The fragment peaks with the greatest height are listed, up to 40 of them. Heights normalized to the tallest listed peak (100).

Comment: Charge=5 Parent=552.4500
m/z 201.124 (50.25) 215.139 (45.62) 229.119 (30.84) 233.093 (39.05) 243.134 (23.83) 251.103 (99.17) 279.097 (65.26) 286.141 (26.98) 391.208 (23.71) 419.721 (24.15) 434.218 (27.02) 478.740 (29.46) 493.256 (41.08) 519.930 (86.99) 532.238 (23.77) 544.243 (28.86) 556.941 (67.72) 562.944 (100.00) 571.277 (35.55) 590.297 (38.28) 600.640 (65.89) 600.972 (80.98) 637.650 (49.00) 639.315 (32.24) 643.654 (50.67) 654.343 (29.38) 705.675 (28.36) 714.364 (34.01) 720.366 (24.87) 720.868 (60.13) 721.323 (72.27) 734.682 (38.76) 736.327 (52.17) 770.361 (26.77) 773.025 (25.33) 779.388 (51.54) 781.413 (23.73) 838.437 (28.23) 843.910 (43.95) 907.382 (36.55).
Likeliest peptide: YDYN(+0.98)SGEELESYKGHFGPIHC(+57.02)VR
Certainty: very likely, 90%
Lower-ranked matches: YDYNSGEELESYKGHFGPIHC(+57.02)VR as its M+1 isotope, long shot, 5%
Modifications: deamidation on N4 and carbamidomethylation on C21; Molecular formula: C122H172N32O40S; Matched intensity: 63%; Cleavages seen: 15 of 22; Source protein: Serine-threonine kinase receptor-associated protein (STRAP, Q9Y3F4); Protein's organism: Homo sapiens; Precursor neutral mass: 2757.214 Da; Order taken from the database: Y1-D2, G6-E7, S11-Y12, G14-H15, P18-I19, C21-R23
Fragment assignments, assuming the first:
m/z 201.124 (50.25)(?) 215.139 (45.62)(int. EL-CO) 229.119 (30.84)(?) 233.093 (39.05)(?) 243.134 (23.83)(int. EL) 251.103 (99.17)(a2) 279.097 (65.26)(b2) 286.141 (26.98)(y4++) 391.208 (23.71)(y6++) 419.721 (24.15)(y7++) 434.218 (27.02)(y3) 478.740 (29.46)(?) 493.256 (41.08)(y8++) 519.930 (86.99)(y13+++) 532.238 (23.77)(?) 544.243 (28.86)(?) 556.941 (67.72)(?) 562.944 (100.00)(y14+++) 571.277 (35.55)(y4) 590.297 (38.28)(y10++) 600.640 (65.89)(y15+++) 600.972 (80.98)(y15+++ M+1) 637.650 (49.00)(?) 639.315 (32.24)(?) 643.654 (50.67)(y16+++) 654.343 (29.38)(y11++) 705.675 (28.36)(y18+++) 714.364 (34.01)(?) 720.366 (24.87)(?) 720.868 (60.13)(?) 721.323 (72.27)(?) 734.682 (38.76)(y19+++) 736.327 (52.17)(?) 770.361 (26.77)(?) 773.025 (25.33)(y20+++) 779.388 (51.54)(y13++) 781.413 (23.73)(y6) 838.437 (28.23)(y7) 843.910 (43.95)(y14++) 907.382 (36.55)(?).

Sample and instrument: Origin (species): Homo sapiens. Recorded for this sample: material: glioblastoma cell line cells. Fragmentation type: HCD.